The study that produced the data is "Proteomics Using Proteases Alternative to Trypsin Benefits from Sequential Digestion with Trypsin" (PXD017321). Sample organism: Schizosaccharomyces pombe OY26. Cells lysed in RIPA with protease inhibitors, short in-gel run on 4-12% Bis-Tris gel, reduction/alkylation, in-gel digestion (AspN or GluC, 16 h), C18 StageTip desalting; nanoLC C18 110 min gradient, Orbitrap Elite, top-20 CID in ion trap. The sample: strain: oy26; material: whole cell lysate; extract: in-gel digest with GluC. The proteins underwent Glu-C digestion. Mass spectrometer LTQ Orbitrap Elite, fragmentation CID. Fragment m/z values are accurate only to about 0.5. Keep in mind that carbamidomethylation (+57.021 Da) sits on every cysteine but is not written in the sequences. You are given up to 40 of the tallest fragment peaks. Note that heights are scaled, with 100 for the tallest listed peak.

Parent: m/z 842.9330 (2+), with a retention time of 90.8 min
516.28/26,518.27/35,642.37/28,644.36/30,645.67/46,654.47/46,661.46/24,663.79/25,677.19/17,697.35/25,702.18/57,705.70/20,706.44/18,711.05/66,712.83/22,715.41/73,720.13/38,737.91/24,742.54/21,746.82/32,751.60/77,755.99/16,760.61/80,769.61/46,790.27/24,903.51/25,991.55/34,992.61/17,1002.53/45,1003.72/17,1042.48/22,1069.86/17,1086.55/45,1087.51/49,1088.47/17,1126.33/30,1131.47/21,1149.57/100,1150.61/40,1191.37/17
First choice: STM[Oxidation]TVGTYLAQRLVE
Confidence: high
Formula: C72H121N19O25S | Calculated mass: 1683.8502 Da | Explained intensity: 30% | Cleavages seen: 6 of 14 | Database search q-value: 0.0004 | Protein: Probable pyruvate decarboxylase Pdc101 (pdc101, Q92345) | Taxon: Schizosaccharomyces pombe | Neutral mass: 1683.851 Da
Labelled peaks: 516.28 = y4; 644.36 = y5; 715.41 = y6; 991.55 = y8; 1149.57 = y10; 769.61 = b14 2+; 697.35 = y6-H2O; 518.27 = b5-H2O; 992.61 = y8 isotope; 1150.61 = y10 isotope